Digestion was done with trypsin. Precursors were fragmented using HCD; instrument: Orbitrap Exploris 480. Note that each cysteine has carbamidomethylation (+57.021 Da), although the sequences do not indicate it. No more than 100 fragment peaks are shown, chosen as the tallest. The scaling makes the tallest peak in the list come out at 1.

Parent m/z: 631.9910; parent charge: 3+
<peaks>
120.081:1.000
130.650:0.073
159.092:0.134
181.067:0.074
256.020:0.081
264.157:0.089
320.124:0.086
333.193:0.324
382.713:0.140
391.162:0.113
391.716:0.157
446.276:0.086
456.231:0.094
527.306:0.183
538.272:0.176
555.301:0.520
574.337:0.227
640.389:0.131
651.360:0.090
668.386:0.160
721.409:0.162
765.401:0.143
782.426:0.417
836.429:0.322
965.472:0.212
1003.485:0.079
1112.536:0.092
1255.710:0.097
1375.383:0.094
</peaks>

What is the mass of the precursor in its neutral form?
Taking the proton mass 1.00728 off the m/z and then multiplying by 3 gives 1892.951 Da.

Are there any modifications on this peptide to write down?
No modification to report.

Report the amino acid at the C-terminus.
Residue: lysine (K).

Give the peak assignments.
y2 = 333.193, y3 = 446.276, y5 = 574.337, y6 = 721.409, y7 = 836.429, y8 = 965.472, y9 = 1112.536, b4 = 456.231, b5 = 555.301, b6 = 668.386, b7 = 782.426, b7++ = 391.716, b5-NH3 = 538.272, b6-NH3 = 651.360, b7-NH3 = 765.401, b7-H2O++ = 382.713, a5 = 527.306, a6 = 640.389, internal DFG = 320.124, internal NFE = 391.162, imm(F) = 120.081, imm(W) = 159.092

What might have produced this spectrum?
1. QNRGVINFEDFGALWK (99%)

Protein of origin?
Programmed cell death protein 6 (LOC113508585, A0A7E5X4V3), residues 60 to 75.

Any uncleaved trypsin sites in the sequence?
The sequence shows 1: after R3.

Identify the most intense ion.
The ion imm(F) accounts for m/z 120.081: the immonium ion of phenylalanine.

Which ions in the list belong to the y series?
y2, y3, y5, y6, y7, y8 and y9.